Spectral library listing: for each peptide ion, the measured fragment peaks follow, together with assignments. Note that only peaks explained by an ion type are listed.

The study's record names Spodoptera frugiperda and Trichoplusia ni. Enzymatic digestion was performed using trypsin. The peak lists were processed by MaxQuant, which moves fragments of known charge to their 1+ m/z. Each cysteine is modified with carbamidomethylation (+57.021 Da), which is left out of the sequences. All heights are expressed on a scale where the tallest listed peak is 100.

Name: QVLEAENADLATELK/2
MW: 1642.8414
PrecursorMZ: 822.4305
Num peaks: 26
129.10 66 y1-H2O
130.09 42 y1-NH3
147.11 77 y1
200.14 12 a2
211.11 11 b2-NH3
228.13 10 b2
260.20 38 y2
314.17 47 int(LEA)
315.13 12 int(AEN)
324.19 100 b3-NH3
371.23 14 y3-H2O
389.24 13 y3
453.23 50 b4-NH3
490.29 48 y4
524.27 14 b5-NH3
561.32 39 y5
674.41 37 y6
789.44 42 y7
838.39 14 b8-NH3
860.47 31 y8
957.48 10 y9-NH3
974.51 68 y9
1085.54 18 y10-H2O
1103.56 49 y10
1157.58 9 y11-NH3
1174.60 53 y11
Confidence: firm

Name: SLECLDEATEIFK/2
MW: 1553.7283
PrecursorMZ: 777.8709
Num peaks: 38
120.08 28 imm. F
129.10 15 y1-H2O
130.09 9 y1-NH3
133.04 9 imm. C(cam)
147.11 16 y1
173.13 100 a2
183.11 2 b2-H2O
201.12 48 b2
215.14 4 int(LE-CO)
229.12 5 int(LD)
231.10 3 int(TE)
243.13 6 int(LE)
272.07 16 int(EC-H2O)
290.08 13 int(EC)
294.18 25 y2
312.15 4 b3-H2O
316.11 5 int(DEA)
330.17 9 b3
344.18 3 int(TEI)
358.16 4 int(LDE)
385.16 5 int(LEC-H2O)
389.15 7 int(CLD)
403.16 2 int(LEC)
407.27 11 y3
415.22 2 int(ATEI)
429.20 2 int(LDEA)
431.17 2 int(EATE)
490.20 2 b4
518.19 4 int(ECLD)
518.30 2 y4-H2O
536.31 6 y4
637.36 12 y5
708.39 13 y6
837.44 12 y7
952.46 29 y8
1065.55 15 y9
1225.57 13 y10
1354.62 9 y11
Confidence: firm

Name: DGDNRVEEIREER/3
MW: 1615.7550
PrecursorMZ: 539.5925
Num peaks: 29
112.09 5 imm. R-NH3
145.06 5 a2
158.09 5 y1-NH3
173.06 8 b2
175.12 27 y1
304.16 18 y2
415.20 3 y3-H2O
433.20 6 y3
558.23 4 b5
572.28 7 y4-NH3
599.81 3 y9-NH3++
656.83 4 y10-NH3++
685.36 7 y5-NH3
702.39 85 y5
786.34 6 b7
831.43 9 y6
887.39 5 a8
915.38 14 b8
960.47 7 y7
1059.55 14 y8
1184.56 4 b10
1312.66 6 y10-NH3
1329.69 75 y10
1414.65 3 a12
1427.69 4 y11-NH3
1442.65 4 b12
1484.71 4 y12-NH3
1501.74 57 y12
1616.76 100 prec
Confidence: firm

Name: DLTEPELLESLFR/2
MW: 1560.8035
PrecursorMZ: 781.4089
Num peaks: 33
120.08 7 imm. F
175.12 9 y1
197.13 2 int(LT-H2O)
199.11 6 int(EP-CO)
201.12 44 a2
203.10 5 int(TE-CO)
213.09 7 int(TE-H2O)
215.14 2 int(LT)
227.10 14 int(EP)
229.12 21 b2
231.10 7 int(TE)
243.13 2 int(EL)
305.16 2 y2-NH3
312.16 30 b3-H2O
322.19 4 y2
330.17 9 b3
340.19 8 int(PEL)
435.27 2 y3
441.20 7 b4-H2O
453.27 2 int(PELL)
459.21 1 b4
522.30 12 y4
582.31 2 int(PELLE)
651.34 13 y5
764.43 16 y6
877.51 17 y7
988.54 1 y8-H2O
1006.56 8 y8
1085.59 5 y9-H2O
1103.61 100 y9
1214.64 3 y10-H2O
1232.65 9 y10
1333.70 7 y11
Confidence: firm